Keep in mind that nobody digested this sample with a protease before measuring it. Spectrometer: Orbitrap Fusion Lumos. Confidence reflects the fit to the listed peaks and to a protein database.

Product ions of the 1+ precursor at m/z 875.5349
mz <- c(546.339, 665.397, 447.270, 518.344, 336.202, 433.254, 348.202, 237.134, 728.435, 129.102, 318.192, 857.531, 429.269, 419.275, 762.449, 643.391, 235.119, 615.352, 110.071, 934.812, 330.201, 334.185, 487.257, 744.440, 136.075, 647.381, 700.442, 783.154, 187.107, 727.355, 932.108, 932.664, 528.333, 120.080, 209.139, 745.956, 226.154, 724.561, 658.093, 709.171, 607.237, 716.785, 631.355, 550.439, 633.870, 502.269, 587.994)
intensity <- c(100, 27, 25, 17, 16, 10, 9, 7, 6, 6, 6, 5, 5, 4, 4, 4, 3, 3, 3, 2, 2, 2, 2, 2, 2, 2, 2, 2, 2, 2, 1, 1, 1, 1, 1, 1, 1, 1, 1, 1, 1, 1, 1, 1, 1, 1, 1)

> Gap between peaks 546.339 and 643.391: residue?
A gap of 97.052 fits proline (P), residue mass 97.053.

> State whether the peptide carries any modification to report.
Negative.

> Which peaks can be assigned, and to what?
{"y3 +PTL": 330.20, "y4 +V": 429.27, "y5 +V": 528.33, "y6 +H": 665.40, "y7 +P": 762.45, "b3 +LPH": 348.20, "b4 +V": 447.27, "b5 +V": 546.34, "b6 +P": 643.39, "b7 +T": 744.44, "y6-18": 647.38, "a4": 419.28, "a5": 518.34, "internal-HV-28": 209.14, "internal-PH": 235.12, "internal-HV": 237.13, "internal-PHV": 334.19, "internal-HVV": 336.20, "internal-PHVV": 433.25, "internal-PHVVPT": 631.36, "Imm-H": 110.07}

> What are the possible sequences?
LPHVVPTL (0.99)

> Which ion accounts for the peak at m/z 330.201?
m/z 330.201 is y3: the last 3 residues (PTL), charge 1+.